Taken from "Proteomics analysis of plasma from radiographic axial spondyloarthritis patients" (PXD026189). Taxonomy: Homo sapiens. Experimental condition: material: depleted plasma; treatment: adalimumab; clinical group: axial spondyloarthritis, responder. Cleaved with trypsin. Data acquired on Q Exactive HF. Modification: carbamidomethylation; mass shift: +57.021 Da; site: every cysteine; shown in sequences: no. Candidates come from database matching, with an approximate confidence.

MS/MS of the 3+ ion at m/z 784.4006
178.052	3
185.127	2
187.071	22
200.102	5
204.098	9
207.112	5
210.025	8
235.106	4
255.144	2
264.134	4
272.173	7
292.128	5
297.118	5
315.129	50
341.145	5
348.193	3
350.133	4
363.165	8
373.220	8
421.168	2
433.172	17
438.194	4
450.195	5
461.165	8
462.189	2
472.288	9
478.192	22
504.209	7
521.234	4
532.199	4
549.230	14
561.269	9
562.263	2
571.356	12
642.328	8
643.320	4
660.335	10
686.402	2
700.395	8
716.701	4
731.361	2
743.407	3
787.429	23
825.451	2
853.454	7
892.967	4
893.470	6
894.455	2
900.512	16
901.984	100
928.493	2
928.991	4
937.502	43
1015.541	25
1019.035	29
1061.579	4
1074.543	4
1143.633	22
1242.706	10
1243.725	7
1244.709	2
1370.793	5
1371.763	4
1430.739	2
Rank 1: DAQYAPGYDKVKDISEVVTPR
Confidence: very strong
Molecular formula: C104H163N27O35
Calculated mass: 2350.1805 Da
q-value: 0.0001
Protein match: Complement factor B (CFB, P00751)
Protein's organism: Homo sapiens
Observed mass: 2350.180 Da
Fragment annotation:
272.173 → y2
373.220 → y3
472.288 → y4
571.356 → y5
700.395 → y6
787.429 → y7
900.512 → y8
1015.541 → y9
1143.633 → y10
1242.706 → y11
1370.793 → y12
743.407 → y13^2
853.454 → y15^2
901.984 → y16^2
937.502 → y17^2
1019.035 → y18^2
187.071 → b2
315.129 → b3
478.192 → b4
549.230 → b5
255.144 → y2-NH3
893.470 → y16-NH3^2
928.493 → y17-H2O^2
928.991 → y17-NH3^2
1074.543 → y19-NH3^2
297.118 → b3-H2O
461.165 → b4-NH3
532.199 → b5-NH3
450.195 → a4
521.234 → a5
200.102 → internal-AQ
207.112 → internal-YA-CO
235.106 → internal-YA
264.134 → internal-QY-CO
292.128 → internal-QY
363.165 → internal-AQY
433.172 → internal-PGYD
561.269 → internal-PGYDK
660.335 → internal-PGYDKV